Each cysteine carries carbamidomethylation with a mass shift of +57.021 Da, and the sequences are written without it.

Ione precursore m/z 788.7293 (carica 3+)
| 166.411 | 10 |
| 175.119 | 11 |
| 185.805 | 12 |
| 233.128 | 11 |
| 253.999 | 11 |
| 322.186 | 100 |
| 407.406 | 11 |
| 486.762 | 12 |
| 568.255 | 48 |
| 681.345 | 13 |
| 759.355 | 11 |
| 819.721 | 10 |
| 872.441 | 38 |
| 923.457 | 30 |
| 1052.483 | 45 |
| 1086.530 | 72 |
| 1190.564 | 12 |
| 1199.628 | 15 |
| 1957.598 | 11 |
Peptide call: [Carbamyl]-TEEEKVIVDILENQLMDFR
Confidence: 80%
Other possibilities: none close
Precursor neutral mass: 2363.166 Da
Labelled peaks: 175.119 y1, 322.186 y2, 568.255 y4, 681.345 y5, 759.355 b6, 872.441 b7, 923.457 y7, 1052.483 y8, 1086.530 b9, 1199.628 b10

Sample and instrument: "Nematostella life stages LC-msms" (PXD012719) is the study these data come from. Species of origin: Nematostella vectensis. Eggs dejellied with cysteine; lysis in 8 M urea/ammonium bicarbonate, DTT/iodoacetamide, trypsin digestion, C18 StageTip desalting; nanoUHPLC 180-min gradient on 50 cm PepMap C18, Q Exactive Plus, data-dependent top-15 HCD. Digestion of the proteins employed trypsin. Note that fragments of known charge are reported as if singly charged.